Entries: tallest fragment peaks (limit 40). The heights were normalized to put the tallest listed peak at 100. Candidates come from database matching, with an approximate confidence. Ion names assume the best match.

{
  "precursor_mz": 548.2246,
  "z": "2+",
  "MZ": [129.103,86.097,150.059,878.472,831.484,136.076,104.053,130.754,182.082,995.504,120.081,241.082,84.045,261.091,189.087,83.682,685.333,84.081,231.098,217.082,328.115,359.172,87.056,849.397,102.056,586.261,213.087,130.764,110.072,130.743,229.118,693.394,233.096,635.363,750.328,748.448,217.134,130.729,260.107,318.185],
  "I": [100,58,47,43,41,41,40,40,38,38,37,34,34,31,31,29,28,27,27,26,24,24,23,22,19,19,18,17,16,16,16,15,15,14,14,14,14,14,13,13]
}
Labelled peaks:
150.06,y1 +M
750.33,y6
260.11,y2-H2O
261.09,y2-NH3
241.08,b2-H2O
328.12,b3-H2O
102.06,a1
231.10,a2
359.17,int PFN
84.05,immonium E-H2O
87.06,immonium N
104.05,immonium M
120.08,immonium F
Candidates, best first:
1) EESPFNNQM | strong, 90%
Mass error: +0.7 ppm
Intensity explained: 33%
Bonds covered: 2 of 8
Protein match: Telomerase protein component 1 (TEP1, Q99973)
Residues: 1342-1350
Precursor neutral mass: 1094.435 Da

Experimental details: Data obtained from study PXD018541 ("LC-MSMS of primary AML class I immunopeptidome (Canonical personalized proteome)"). The sample is from Homo sapiens. Experimental condition: material: xenograft tumor from NSG mouse; clinical group: acute myeloid leukemia; extract: MHC class I peptides. Note that the peptides were measured with no protease digestion. Spectra were acquired on Q Exactive HF.